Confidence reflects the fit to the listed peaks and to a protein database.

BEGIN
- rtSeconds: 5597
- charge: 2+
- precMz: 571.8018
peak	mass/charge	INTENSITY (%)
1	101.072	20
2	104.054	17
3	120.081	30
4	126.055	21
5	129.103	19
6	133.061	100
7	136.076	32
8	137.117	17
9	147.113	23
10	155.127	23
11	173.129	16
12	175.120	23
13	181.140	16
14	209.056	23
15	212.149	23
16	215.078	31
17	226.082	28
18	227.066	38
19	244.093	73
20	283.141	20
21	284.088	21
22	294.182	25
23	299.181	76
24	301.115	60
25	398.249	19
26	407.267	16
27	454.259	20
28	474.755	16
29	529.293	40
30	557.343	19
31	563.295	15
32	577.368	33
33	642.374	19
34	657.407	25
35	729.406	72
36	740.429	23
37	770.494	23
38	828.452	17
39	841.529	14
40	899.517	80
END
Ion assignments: 155.127 = y(1) +K(+8.01), 212.149 = y(2) +G, 299.181 = y(3) +S, 398.249 = y(4) +V, 529.293 = y(5) +M, 642.374 = y(6) +I, 729.406 = y(7) +S, 899.517 = y(9) +GL, 244.093 = b(2) +DQ, 301.115 = b(3) +G, 137.117 = y(1)-H2O, 226.082 = b(2)-H2O, 227.066 = b(2)-NH3, 284.088 = b(3)-NH3, 563.295 = precursor-NH3++, 101.072 = immonium Q, 104.054 = immonium M
Putative peptide: DQGLSIMVSGK(+8.01)
Conf.: confident
Elemental formula: C41[13C]6H83N11[15N]2O17S
Precursor mass error: -0.2 ppm
Matched intensity: 52%
Bond coverage: 9 of 10
Neutral mass: 1141.589 Da

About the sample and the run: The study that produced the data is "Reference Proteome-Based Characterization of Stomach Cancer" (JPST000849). Origin (species): Homo sapiens. Recorded for this sample: strain: MKN-74; material: cells; health: stomach cancer; fraction: fraction 7. The digest was prepared with trypsin. Setup: Q Exactive, HCD.